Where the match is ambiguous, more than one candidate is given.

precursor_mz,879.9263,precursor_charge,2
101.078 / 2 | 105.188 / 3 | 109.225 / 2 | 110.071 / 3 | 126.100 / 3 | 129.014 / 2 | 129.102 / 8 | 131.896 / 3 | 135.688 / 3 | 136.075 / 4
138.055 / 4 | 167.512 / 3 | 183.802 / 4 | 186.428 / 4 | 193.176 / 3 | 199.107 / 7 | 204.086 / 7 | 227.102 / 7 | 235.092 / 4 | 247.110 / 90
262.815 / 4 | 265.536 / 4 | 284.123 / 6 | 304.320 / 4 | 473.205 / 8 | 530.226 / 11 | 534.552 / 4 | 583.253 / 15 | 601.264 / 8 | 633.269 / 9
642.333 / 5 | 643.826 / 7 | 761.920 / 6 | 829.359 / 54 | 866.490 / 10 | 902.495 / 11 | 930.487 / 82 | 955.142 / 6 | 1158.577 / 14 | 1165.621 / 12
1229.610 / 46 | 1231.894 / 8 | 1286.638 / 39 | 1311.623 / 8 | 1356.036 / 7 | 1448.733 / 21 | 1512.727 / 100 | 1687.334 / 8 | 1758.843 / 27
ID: TPMLM(+15.99)RALPMAGPEPM (prob. 50%); TPM(+15.99)LMRALPMAGPEPM (prob. 40%)
Localization is not certain.
Assignments (first sequence): 1512.73 = b14 | 247.11 = y2 | 930.49 = b8 | 829.36 = y8 | 1229.61 = b11 | 1286.64 = b12 | 1758.84 = p | 1448.73 = b14-64 | 583.25 = y6-18 | 1158.58 = b10 | 1165.62 = b11-64 | 530.23 = y5 | 902.50 = a8 | 866.49 = b8-64 | 473.21 = y4 | 601.26 = y6 | 199.11 = b2 | 227.10 = PE internal | 643.83 = b12(2+) | 284.12 = GPE internal

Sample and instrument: Sample source (organism): Bos taurus. Note that the peptides were measured with no protease digestion.